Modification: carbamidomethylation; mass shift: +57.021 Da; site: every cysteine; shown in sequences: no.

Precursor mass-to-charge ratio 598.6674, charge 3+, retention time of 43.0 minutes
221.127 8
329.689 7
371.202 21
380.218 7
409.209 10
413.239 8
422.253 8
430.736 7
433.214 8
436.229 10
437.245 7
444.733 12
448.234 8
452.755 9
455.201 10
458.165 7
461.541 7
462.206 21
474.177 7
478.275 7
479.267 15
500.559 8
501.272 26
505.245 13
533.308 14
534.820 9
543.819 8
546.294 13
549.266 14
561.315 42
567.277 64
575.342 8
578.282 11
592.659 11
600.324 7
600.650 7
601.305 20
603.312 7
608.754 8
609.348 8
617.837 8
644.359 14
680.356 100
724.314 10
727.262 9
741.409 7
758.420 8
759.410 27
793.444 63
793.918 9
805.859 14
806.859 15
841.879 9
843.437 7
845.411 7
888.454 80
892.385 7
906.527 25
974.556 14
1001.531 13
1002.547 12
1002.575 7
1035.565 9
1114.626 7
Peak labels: 680.356 y6, 888.454 b8, 567.277 y5, 793.444 y7, 561.315 b5, 759.410 b7, 501.272 b9^2, 906.527 y8, 371.202 b7-H2O^2, 549.266 y5-H2O, 1001.531 b9, 444.733 b8^2, 592.659 precursor-H2O^3, 409.209 y3, 1035.565 y9, 448.234 b4, 758.420 b14-NH3^2, 380.218 b7^2, 741.409 b7-H2O, 1114.626 b10, 329.689 b6^2
Matches:
1. YRGALPTELIIGTFDK - 99%
Modified residues: none | Elemental formula: C83H132N20O24 | Calculated mass: 1792.9723 Da | Precursor error: +4.5 ppm | Explained intensity: 57% | Bond coverage: 9 of 15 | Species: Caulobacter vibrioides | Observed mass: 1792.980 Da

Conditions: Organism(s): Caulobacter vibrioides NA1000. Experimental condition: strain: NA1000; material: whole cells. Proteolytic enzyme: trypsin. The instrument was timsTOF Pro.